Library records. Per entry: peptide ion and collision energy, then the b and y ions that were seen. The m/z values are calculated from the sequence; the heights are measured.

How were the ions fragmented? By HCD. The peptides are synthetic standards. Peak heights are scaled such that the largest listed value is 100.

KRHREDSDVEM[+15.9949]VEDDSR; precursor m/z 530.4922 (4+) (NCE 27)
pico 175.119 intens. 2 <y1>
pico 246.606 intens. 1 <y4²⁺>
pico 262.151 intens. 29 <y2>
pico 311.127 intens. 2 <y5²⁺>
pico 342.169 intens. 2 <b8³⁺>
pico 360.662 intens. 5 <y6²⁺>
pico 375.192 intens. 2 <b9³⁺>
pico 377.178 intens. 10 <y3>
pico 411.720 intens. 4 <b6²⁺>
pico 418.206 intens. 15 <b10³⁺>
pico 434.179 intens. 10 <y7²⁺>
pico 467.218 intens. 77 <b11³⁺>
pico 492.205 intens. 55 <y4>
pico 500.240 intens. 5 <b12³⁺>
pico 512.750 intens. 27 <b8²⁺>
pico 543.255 intens. 4 <b13³⁺>
pico 562.284 intens. 39 <b9²⁺>
pico 621.247 intens. 75 <y5>
pico 626.805 intens. 100 <b10²⁺>
pico 700.323 intens. 98 <b11²⁺>
pico 720.316 intens. 33 <y6>
pico 749.857 intens. 26 <b12²⁺>
pico 867.351 intens. 2 <y7>

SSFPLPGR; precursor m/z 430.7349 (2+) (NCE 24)
pico 175.071 intens. 5 <b2>
pico 175.119 intens. 1 <y1>
pico 221.642 intens. 1 <y4²⁺>
pico 232.140 intens. 1 <y2>
pico 270.169 intens. 32 <y5²⁺>
pico 322.140 intens. 2 <b3>
pico 329.193 intens. 19 <y3>
pico 343.703 intens. 25 <y6²⁺>
pico 419.193 intens. 1 <b4>
pico 442.277 intens. 7 <y4>
pico 532.277 intens. 1 <b5>
pico 539.330 intens. 100 <y5>
pico 686.398 intens. 7 <y6>
pico 773.430 intens. 1 <y7>

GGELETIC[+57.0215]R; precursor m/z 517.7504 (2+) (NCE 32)
pico 115.050 intens. 24 <b2>
pico 175.119 intens. 18 <y1>
pico 244.093 intens. 52 <b3>
pico 335.150 intens. 20 <y2>
pico 357.177 intens. 7 <b4>
pico 396.208 intens. 2 <y6²⁺>
pico 448.234 intens. 19 <y3>
pico 486.219 intens. 2 <b5>
pico 489.240 intens. 1 <y8²⁺>
pico 549.281 intens. 81 <y4>
pico 678.324 intens. 100 <y5>
pico 791.408 intens. 43 <y6>
pico 920.451 intens. 3 <y7>

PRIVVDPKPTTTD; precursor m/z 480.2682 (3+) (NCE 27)
pico 134.045 intens. 54 <y1>
pico 233.660 intens. 5 <b4²⁺>
pico 235.092 intens. 35 <y2>
pico 254.161 intens. 4 <b2>
pico 283.195 intens. 4 <b5²⁺>
pico 336.140 intens. 1 <y3>
pico 340.708 intens. 26 <b6²⁺>
pico 367.245 intens. 3 <b3>
pico 380.198 intens. 12 <y7²⁺>
pico 389.235 intens. 1 <b7²⁺>
pico 437.711 intens. 1 <y8²⁺>
pico 453.282 intens. 2 <b8²⁺>
pico 466.314 intens. 20 <b4>
pico 501.808 intens. 1 <b9²⁺>
pico 534.241 intens. 8 <y5>
pico 552.332 intens. 6 <b10²⁺>
pico 565.382 intens. 20 <b5>
pico 602.856 intens. 26 <b11²⁺>
pico 653.380 intens. 17 <b12²⁺>
pico 662.336 intens. 1 <y6>
pico 680.409 intens. 100 <b6>
pico 759.388 intens. 12 <y7>
pico 777.462 intens. 3 <b7>
pico 874.415 intens. 2 <y8>
pico 905.557 intens. 5 <b8>

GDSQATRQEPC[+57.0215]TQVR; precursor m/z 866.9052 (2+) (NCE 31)
pico 173.056 intens. 1 <b2>
pico 175.119 intens. 9 <y1>
pico 388.146 intens. 1 <b4>
pico 402.246 intens. 1 <y3>
pico 459.183 intens. 1 <b5>
pico 503.294 intens. 1 <y4>
pico 587.293 intens. 1 <y9²⁺>
pico 673.336 intens. 1 <y11²⁺>
pico 716.332 intens. 3 <b7>
pico 730.315 intens. 2 <b13²⁺>
pico 737.365 intens. 1 <y12²⁺>
pico 760.377 intens. 20 <y6>
pico 780.881 intens. 100 <y13²⁺>
pico 838.394 intens. 1 <y14²⁺>
pico 844.391 intens. 1 <b8>
pico 889.420 intens. 3 <y7>
pico 973.433 intens. 15 <b9>
pico 1017.478 intens. 5 <y8>
pico 1230.517 intens. 1 <b11>
pico 1331.564 intens. 1 <b12>
pico 1459.623 intens. 1 <b13>
pico 1558.691 intens. 3 <b14>

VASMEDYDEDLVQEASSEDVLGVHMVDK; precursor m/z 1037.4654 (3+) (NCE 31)
pico 147.113 intens. 16 <y1>
pico 171.113 intens. 75 <b2>
pico 258.145 intens. 83 <b3>
pico 262.140 intens. 33 <y2>
pico 361.208 intens. 18 <y3>
pico 492.249 intens. 34 <y4>
pico 629.308 intens. 90 <y5>
pico 633.255 intens. 16 <b6>
pico 728.376 intens. 15 <y6>
pico 785.397 intens. 100 <y7>
pico 872.415 intens. 20 <y16²⁺>
pico 898.482 intens. 60 <y8>
pico 921.949 intens. 13 <y17²⁺>
pico 978.491 intens. 10 <y18²⁺>
pico 997.550 intens. 31 <y9>
pico 1112.577 intens. 39 <y10>
pico 1155.415 intens. 27 <b10>
pico 1239.571 intens. 10 <y22²⁺>
pico 1268.499 intens. 17 <b11>
pico 1297.084 intens. 18 <y23²⁺>
pico 1328.651 intens. 37 <y12>
pico 1367.567 intens. 12 <b12>
pico 1415.683 intens. 48 <y13>
pico 1486.721 intens. 29 <y14>
pico 1615.763 intens. 39 <y15>
pico 1743.822 intens. 21 <y16>

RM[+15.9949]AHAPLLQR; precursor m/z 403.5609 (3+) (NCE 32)
pico 175.119 intens. 33 <y1>
pico 256.624 intens. 85 <b4²⁺>
pico 292.142 intens. 18 <b5²⁺>
pico 303.178 intens. 14 <y2>
pico 313.703 intens. 59 <y5²⁺>
pico 340.668 intens. 4 <b6²⁺>
pico 349.221 intens. 3 <y6²⁺>
pico 375.181 intens. 16 <b3>
pico 397.211 intens. 5 <b7²⁺>
pico 416.262 intens. 40 <y3>
pico 512.240 intens. 28 <b4>
pico 526.787 intens. 5 <y9²⁺>
pico 529.346 intens. 39 <y4>
pico 583.277 intens. 20 <b5>
pico 626.398 intens. 100 <y5>
pico 697.436 intens. 11 <y6>

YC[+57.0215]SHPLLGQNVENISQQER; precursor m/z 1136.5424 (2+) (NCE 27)
pico 175.119 intens. 13 <y1>
pico 411.133 intens. 15 <b3>
pico 548.192 intens. 87 <b4>
pico 560.279 intens. 9 <y4>
pico 647.311 intens. 40 <y5>
pico 758.329 intens. 24 <b6>
pico 862.950 intens. 53 <y15²⁺>
pico 871.413 intens. 59 <b7>
pico 874.438 intens. 12 <y7>
pico 931.479 intens. 29 <y16²⁺>
pico 974.995 intens. 18 <y17²⁺>
pico 1003.480 intens. 22 <y8>
pico 1056.493 intens. 11 <b9>
pico 1216.592 intens. 17 <y10>
pico 1269.604 intens. 12 <b11>
pico 1344.650 intens. 17 <y11>
pico 1401.672 intens. 74 <y12>
pico 1514.756 intens. 29 <y13>
pico 1724.893 intens. 100 <y15>

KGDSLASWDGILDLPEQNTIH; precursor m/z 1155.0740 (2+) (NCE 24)
pico 156.077 intens. 86 <y1>
pico 269.161 intens. 18 <y2>
pico 301.151 intens. 21 <b3>
pico 484.251 intens. 16 <y4>
pico 572.304 intens. 23 <b6>
pico 612.310 intens. 15 <y5>
pico 838.405 intens. 100 <y7>
pico 845.415 intens. 12 <b8>
pico 951.489 intens. 93 <y8>
pico 960.442 intens. 68 <b9>
pico 1020.997 intens. 15 <b19²⁺>
pico 1066.516 intens. 29 <y9>
pico 1077.539 intens. 31 <b20²⁺>
pico 1091.027 intens. 27 <y20²⁺>
pico 1130.548 intens. 27 <b11>
pico 1179.600 intens. 31 <y10>
pico 1243.632 intens. 23 <b12>
pico 1349.706 intens. 30 <y12>
pico 1358.659 intens. 45 <b13>
pico 1471.743 intens. 23 <b14>